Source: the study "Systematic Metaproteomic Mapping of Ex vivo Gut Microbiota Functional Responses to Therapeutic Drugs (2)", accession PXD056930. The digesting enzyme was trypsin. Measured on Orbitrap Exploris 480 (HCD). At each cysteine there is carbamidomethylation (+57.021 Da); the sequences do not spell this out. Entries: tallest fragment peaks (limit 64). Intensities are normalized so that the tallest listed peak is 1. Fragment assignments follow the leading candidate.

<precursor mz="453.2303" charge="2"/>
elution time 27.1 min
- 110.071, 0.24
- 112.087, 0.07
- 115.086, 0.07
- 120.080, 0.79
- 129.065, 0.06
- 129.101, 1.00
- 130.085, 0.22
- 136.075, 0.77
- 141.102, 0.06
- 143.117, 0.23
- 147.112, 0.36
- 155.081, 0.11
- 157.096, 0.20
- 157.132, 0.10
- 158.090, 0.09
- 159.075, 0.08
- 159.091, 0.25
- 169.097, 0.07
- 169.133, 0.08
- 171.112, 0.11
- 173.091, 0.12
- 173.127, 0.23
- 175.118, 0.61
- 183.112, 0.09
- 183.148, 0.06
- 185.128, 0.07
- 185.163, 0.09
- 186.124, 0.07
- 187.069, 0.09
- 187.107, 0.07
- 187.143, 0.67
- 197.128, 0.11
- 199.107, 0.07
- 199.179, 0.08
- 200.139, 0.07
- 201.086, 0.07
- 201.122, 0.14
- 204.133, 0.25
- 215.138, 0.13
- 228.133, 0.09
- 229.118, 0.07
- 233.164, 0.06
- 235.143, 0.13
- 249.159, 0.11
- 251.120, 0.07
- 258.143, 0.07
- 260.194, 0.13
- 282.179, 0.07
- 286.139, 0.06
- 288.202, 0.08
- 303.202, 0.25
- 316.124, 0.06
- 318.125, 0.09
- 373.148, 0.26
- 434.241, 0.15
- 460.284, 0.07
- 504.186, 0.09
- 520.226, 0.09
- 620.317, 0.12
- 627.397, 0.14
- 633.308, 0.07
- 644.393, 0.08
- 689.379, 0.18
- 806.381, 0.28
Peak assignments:
129.10  a2
147.11  y1
806.38  y7
373.15  GEW internal
303.20  y3
204.13  y2
159.09  immonium W
130.09  y1-NH3
157.10  b2
434.24  y4
620.32  y5
504.19  GEWM internal
186.12  y2-H2O
258.14  a3
187.11  y2-NH3
286.14  b3
Candidate: VGEWMVGK
Conf.: 0.99
Next best: n/a
Modified residues: none
Molecular formula: C41H64N10O11S
Bonds covered: 7 of 7
Precursor neutral mass: 904.446 Da